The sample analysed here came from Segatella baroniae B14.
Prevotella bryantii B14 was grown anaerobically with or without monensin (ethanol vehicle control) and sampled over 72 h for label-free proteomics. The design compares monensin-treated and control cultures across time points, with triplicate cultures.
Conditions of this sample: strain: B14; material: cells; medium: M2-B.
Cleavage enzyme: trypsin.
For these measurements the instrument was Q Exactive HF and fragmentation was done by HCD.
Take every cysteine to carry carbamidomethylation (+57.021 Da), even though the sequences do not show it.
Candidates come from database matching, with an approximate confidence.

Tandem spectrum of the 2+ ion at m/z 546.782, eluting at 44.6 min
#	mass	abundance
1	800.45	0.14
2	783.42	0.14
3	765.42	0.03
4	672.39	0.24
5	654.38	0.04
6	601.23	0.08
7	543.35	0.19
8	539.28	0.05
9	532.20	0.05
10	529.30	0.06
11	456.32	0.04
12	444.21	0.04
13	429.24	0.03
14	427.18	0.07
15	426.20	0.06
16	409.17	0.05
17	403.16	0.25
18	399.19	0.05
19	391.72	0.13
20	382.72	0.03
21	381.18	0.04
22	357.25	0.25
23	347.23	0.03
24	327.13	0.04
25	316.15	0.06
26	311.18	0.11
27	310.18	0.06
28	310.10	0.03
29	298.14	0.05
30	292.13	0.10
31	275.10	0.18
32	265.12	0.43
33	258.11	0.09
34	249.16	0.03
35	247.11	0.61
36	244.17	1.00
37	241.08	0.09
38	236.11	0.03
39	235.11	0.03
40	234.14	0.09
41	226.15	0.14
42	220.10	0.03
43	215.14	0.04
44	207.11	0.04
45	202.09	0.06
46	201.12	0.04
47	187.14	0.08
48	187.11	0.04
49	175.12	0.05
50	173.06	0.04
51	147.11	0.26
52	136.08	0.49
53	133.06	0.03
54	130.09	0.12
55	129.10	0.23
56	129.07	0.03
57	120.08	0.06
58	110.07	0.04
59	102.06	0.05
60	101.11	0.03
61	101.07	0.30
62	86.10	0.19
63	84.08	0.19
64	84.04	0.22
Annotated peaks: 147.11 y1 +K, 244.17 y2 +P, 357.25 y3 +L, 456.32 y4 +V, 543.35 y5 +S, 672.39 y6 +E, 800.45 y7 +Q, 129.10 y1-H2O, 130.09 y1-NH3, 226.15 y2-H2O, 654.38 y6-H2O, 783.42 y7-NH3, 391.72 y7-H2O^2, 275.10 b2-H2O, 403.16 b3-H2O, 532.20 b4-H2O, 102.06 a1, 265.12 a2, 187.11 internal-SV, 258.11 internal-QE, 292.13 internal-YQ, 298.14 internal-ESV-H2O, 316.15 internal-ESV, 429.24 internal-ESVL, 444.21 internal-QESV, 84.04 E-H2O immonium, 84.08 K-NH3 immonium, 86.10 L/I immonium, 101.07 Q immonium, 101.11 K immonium, 136.08 Y immonium
Matches:
1) EYQESVLPK	very high, 99%
Intensity explained: 72%
Backbone bonds with an ion: 7 of 8
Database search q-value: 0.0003
Protein match: transketolase (tkt, D8DYQ1)
Position in protein: 597-605
Species: Segatella baroniae
Measured neutral mass: 1091.549 Da